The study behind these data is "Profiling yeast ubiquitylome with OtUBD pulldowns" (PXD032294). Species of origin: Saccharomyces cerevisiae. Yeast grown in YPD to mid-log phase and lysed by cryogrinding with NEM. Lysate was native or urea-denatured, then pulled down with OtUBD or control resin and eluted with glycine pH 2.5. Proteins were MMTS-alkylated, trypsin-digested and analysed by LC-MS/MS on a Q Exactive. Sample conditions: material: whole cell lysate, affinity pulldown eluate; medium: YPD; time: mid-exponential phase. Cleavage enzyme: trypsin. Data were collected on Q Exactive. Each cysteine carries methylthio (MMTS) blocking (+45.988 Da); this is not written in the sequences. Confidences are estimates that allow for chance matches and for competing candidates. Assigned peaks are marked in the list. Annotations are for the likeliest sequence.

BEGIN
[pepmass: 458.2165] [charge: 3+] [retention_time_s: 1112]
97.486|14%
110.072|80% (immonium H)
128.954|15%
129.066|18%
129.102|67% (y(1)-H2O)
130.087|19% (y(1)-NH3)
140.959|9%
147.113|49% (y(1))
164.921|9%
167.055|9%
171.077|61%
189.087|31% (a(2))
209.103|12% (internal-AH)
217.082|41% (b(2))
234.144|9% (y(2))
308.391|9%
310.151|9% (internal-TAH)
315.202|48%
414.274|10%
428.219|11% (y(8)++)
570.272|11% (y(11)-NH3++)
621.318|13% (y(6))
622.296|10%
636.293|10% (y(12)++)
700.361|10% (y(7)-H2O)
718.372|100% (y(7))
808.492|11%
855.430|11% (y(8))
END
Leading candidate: TDETAHPTQSASK
Posterior probability: 99%
Formula: C55H89N17O24
Theoretical neutral mass: 1371.6266 Da
Mass error: +0.8 ppm
Intensity explained: 69%
Protein match: Eukaryotic initiation factor 4F subunit p150 (TIF4631, P39935)
Precursor neutral mass: 1371.628 Da
Residues whose order the peaks leave open: E3-A5, T8-A11